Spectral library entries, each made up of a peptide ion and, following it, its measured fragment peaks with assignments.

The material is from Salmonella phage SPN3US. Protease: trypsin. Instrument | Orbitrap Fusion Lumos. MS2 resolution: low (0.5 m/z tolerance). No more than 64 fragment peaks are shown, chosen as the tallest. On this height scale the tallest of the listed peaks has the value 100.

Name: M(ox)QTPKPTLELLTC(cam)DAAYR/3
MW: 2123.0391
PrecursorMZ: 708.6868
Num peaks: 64
129.27 19
136.16 13 Y immonium
165.09 12
175.18 24 y1
187.19 15
197.19 20
199.27 15
215.22 43
225.21 12
226.19 18
243.24 21
259.19 13
262.19 15
268.24 11
276.15 33 b2
285.17 16
340.19 21
357.27 12
358.28 11
375.33 21
377.22 29 b3
378.26 15
383.25 13
398.26 11
411.25 15
428.49 12
480.32 38 y4
481.25 20
488.32 13
512.61 14
513.37 12
521.98 49 b9²⁺
559.37 18
569.56 17 b10-H2O²⁺
578.61 31 b10²⁺
595.35 31 y5
596.34 14 y5 M+1
661.42 11
666.42 17
667.52 12
672.42 14
676.49 22 b12-H2O²⁺
687.41 26
691.41 15
699.98 17
755.37 51 y6
756.36 25 y6 M+1
758.44 27
762.41 23
779.47 17
856.36 100 y7
857.36 48 y7 M+1
859.51 46
884.02 18
918.55 29
965.53 12
969.44 34 y8
970.43 27
988.54 25
989.57 25
1042.51 23 b9
1043.48 16 b9 M+1
1060.61 14
1174.58 18
Assignment confidence: confident, 99%

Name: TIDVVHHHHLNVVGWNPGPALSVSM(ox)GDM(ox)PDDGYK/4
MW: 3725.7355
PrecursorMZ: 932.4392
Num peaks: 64
147.14 12 y1
155.16 8
169.18 8
175.15 10
187.10 10 a2
201.16 8
295.23 13
311.20 8
316.25 9
323.13 17
330.08 8 b3
351.39 8
358.23 8
362.16 9
367.27 17 y3
375.20 16
410.23 9
429.25 8 b4
430.31 11
436.23 7
457.20 8
475.18 14
482.27 7 y4
507.24 8 y9²⁺
525.13 11
610.26 10
620.45 9
624.54 8 y11²⁺
638.40 16
652.42 15 b11²⁺
653.88 15
665.52 9 b6
688.19 10
694.34 27 y6
695.42 8 y6 M+1
702.00 21 b12²⁺
722.56 10
728.47 12
751.64 16 b13²⁺
755.94 11
762.93 13
777.42 7
779.85 16
788.01 20
841.48 20 y7
858.83 9
865.54 9
872.78 10
873.48 8
892.54 7
900.53 8
903.09 10
914.45 10
923.71 18
930.27 100 b16²⁺ or y26³⁺
939.37 7
940.48 14
949.38 9
1007.18 28 b18²⁺
1007.88 10
1013.50 10 y9
1039.56 9
1183.48 9
1306.74 14
Assignment confidence: confident, 99%

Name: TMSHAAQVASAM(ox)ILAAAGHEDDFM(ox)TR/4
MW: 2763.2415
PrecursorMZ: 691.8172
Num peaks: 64
110.17 68 H immonium
120.14 93 F immonium
128.14 35
129.16 82
130.16 42
136.18 73
147.22 56
157.12 47 y1-H2O
159.08 36
169.16 58
171.13 61
175.15 72 y1
183.24 100
185.26 62
187.20 43
197.23 40
199.28 67
200.19 39
201.19 44
211.18 89
212.19 37
215.23 46
227.21 64
228.22 56
233.17 50 b2
243.15 35
261.23 35
272.22 38
282.32 67
283.19 37
284.26 46
329.24 43
341.27 47
353.34 37
355.32 58
359.23 63
364.35 38 b7²⁺
391.28 36
397.33 40
399.42 56
401.40 41
449.43 36 b9²⁺
483.51 41
501.63 37
506.26 62
508.36 37
528.27 39 b5
533.83 47
551.31 41
599.29 45 b6
626.41 37
668.83 78
725.49 77 y13²⁺
727.33 98 b7
758.53 37
781.75 40 y14²⁺ or b23³⁺
826.42 59 b8
830.60 38
865.46 36
870.42 56
957.56 37
1030.55 39
1101.60 36
1172.61 35
Assignment confidence: confident, 99%

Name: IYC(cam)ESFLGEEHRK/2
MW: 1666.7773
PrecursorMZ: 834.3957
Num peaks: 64
120.19 13 F immonium
129.17 9 y1-H2O
133.13 26
136.13 43 Y immonium
147.13 8 y1
175.22 8
181.17 8
199.15 7
244.22 24
249.23 75 a2
262.15 9
277.20 33 b2
290.19 28
294.31 8
303.29 16 y2
310.25 20
312.24 9
324.15 16
346.23 12
359.20 18
360.21 19
362.19 8
377.19 30
378.18 16
437.26 25 b3
440.34 38 y3
453.18 12
457.30 15
458.35 7
475.21 7
476.27 14
506.21 10
525.29 11
551.72 10
566.27 8 b4
569.39 24 y4
575.38 8
591.33 7
604.33 9
609.36 9
627.31 14
687.52 19 y11-H2O²⁺
688.51 9
696.47 57 y11²⁺
698.35 13 y5
737.39 9 y6-H2O
738.43 7
740.41 9
755.42 100 y6
756.43 9 y6 M+1
769.07 9 y12-H2O²⁺
770.41 11
777.95 58 y12²⁺
800.36 8 b6
816.49 21
825.59 18 parent-H2O²⁺
868.46 60 y7
869.46 9 y7 M+1
974.46 9
1015.57 36 y8
1102.53 51 y9
1103.46 14 y9 M+1
1231.56 24 y10
1391.57 16 y11
Assignment confidence: confident, 99%

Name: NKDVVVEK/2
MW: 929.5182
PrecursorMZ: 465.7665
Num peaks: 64
120.17 7
129.05 53 y1-H2O
130.07 17
147.13 37 y1
155.03 5
175.20 16
178.16 5
184.17 12
195.10 7
198.09 7
199.15 7
209.12 28
210.11 16
211.12 12
212.10 14
213.10 14
215.13 6 a2
226.21 20 b2-NH3
240.20 7
243.17 9 b2
252.21 8
254.16 7
255.01 6
258.14 20 y2-H2O
276.21 26 y2
314.18 13
324.17 5
327.58 6
328.28 16 b6²⁺
334.24 6
335.20 6
341.25 6 b3-NH3
352.38 6
353.25 7
354.84 7
358.23 10 b3
359.87 6
375.29 22 y3
383.45 10
399.56 13
400.27 13
406.66 28
408.82 20 y7²⁺
413.72 43
414.41 5
426.98 5
435.69 7
436.29 100
439.61 10
443.48 6
448.33 28
449.26 35
452.33 6
456.70 13 parent-H2O²⁺
457.33 42
460.25 6
474.33 12 y4
551.34 6
556.43 12 b5
573.31 17 y5
655.37 14 b6
688.41 56 y6
718.44 7
826.48 5
Assignment confidence: confident, 99%

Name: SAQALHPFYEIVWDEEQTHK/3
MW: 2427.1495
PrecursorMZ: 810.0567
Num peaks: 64
110.08 34 H immonium
120.20 19 F immonium
129.14 28 y1-H2O
130.07 24
131.08 22
136.09 44 Y immonium
147.06 26 y1
159.08 100
185.20 23
199.17 40
200.17 21
213.10 18
229.17 18
235.18 20
243.17 18
245.19 20
249.12 23
284.25 39 y2
287.19 24 b3
345.18 31
358.20 35 b4
364.19 18
372.26 22
385.20 27 y3
386.29 18
471.24 24 b5
494.53 23
504.31 18
513.35 20 y4
528.44 33
537.25 43
573.34 30
574.28 19
580.38 34
586.39 23 y9²⁺
608.24 68 b6
609.40 30 b6 M+1
642.36 23 y5
643.43 23
674.37 19
697.55 44
771.37 39 y6
772.45 35
852.50 19 b8
886.34 63 y7
887.41 53
899.09 30
906.51 18
911.75 19
971.26 21
977.55 18
1006.50 40
1007.51 22
1016.44 20
1072.43 74 y8
1073.44 64 y8 M+1
1074.39 34
1144.56 62 b10
1145.51 72
1146.46 33
1171.53 17 y9
1172.60 21
1257.52 24 b11
1258.57 29
Assignment confidence: confident, 99%